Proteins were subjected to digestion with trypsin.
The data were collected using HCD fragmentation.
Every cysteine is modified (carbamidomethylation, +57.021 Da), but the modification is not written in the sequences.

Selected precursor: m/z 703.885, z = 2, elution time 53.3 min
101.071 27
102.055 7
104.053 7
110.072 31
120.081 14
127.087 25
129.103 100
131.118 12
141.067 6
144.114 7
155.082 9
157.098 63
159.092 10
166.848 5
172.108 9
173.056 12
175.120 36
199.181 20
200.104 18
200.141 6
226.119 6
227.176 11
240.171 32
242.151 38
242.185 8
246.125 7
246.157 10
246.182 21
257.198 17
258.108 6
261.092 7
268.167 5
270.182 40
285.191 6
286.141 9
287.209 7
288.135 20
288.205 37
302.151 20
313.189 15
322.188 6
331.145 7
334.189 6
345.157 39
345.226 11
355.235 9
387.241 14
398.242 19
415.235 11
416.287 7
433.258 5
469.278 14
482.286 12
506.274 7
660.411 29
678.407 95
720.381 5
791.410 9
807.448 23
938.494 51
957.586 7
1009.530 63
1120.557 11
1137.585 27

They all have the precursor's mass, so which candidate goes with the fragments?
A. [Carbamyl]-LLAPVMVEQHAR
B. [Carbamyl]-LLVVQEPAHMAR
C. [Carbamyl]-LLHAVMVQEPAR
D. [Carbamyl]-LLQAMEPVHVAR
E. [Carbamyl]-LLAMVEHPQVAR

Candidate D, [Carbamyl]-LLQAMEPVHVAR. Count the b and y ions that match: 5 for A, 5 for B, 6 for C, 13 for D and 6 for E.

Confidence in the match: very strong, 99%
Annotated peaks: 175.120: y1 +R; 246.157: y2 +A; 345.226: y3 +V; 482.286: y4 +H; 678.407: y6 +PV; 807.448: y7 +E; 938.494: y8 +M; 1009.530: y9 +A; 1137.585: y10 +Q; 157.098: b1 +[Carbamyl]-L; 270.182: b2 +L; 398.242: b3 +Q; 469.278: b4 +A; 1120.557: y10-NH3; 129.103: a1; 242.185: a2; 172.108: int QA-CO; 200.104: int QA; 242.151: int LQ; 261.092: int ME; 313.189: int LQA; 331.145: int QAM; 334.189: int PVH; 433.258: int PVHV; 101.071: Imm-Q; 102.055: Imm-E; 104.053: Imm-M; 110.072: Imm-H